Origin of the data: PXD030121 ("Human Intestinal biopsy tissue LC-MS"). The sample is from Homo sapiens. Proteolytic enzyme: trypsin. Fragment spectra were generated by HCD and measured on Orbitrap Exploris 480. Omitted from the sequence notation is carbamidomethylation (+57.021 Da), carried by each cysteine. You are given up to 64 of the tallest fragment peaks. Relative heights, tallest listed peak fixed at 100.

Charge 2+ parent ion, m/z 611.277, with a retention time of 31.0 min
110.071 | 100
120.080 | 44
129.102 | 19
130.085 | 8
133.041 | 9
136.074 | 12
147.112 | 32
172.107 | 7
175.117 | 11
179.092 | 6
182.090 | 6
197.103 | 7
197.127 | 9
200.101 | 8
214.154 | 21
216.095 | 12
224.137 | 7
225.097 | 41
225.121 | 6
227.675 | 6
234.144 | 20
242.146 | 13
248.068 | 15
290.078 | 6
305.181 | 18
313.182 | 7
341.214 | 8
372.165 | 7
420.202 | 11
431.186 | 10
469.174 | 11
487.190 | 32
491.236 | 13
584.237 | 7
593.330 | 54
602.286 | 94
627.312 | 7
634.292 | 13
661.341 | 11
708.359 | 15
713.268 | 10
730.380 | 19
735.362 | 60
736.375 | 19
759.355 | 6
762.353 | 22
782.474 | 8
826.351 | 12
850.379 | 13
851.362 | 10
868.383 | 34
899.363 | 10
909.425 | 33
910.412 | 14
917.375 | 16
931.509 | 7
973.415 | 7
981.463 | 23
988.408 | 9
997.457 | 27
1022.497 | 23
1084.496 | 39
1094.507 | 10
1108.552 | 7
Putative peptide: HSFDPFADASK
ID confidence: 0.99
Mods: none | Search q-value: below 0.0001 | From protein: Eukaryotic translation initiation factor 1 (EIF1, P41567) | Organism: Homo sapiens | Neutral mass: 1220.539 Da | Specificity: one end was not made by the enzyme | Stretches of unproven order: none
Ion assignments:
y1 +K 147.112
y2 +S 234.144
y3 +A 305.181
y4 +D 420.202
y5 +A 491.236
y7 +PF 735.362
y8 +D 850.379
y9 +F 997.457
y10 +S 1084.496
b2 +HS 225.097
b3 +F 372.165
b4 +D 487.190
b5 +P 584.237
b8 +FAD 917.375
b9 +A 988.408
y1-H2O 129.102
y1-NH3 130.085
b4-H2O 469.174
b8-H2O 899.363
a2 197.103
imm. H 110.071
imm. F 120.080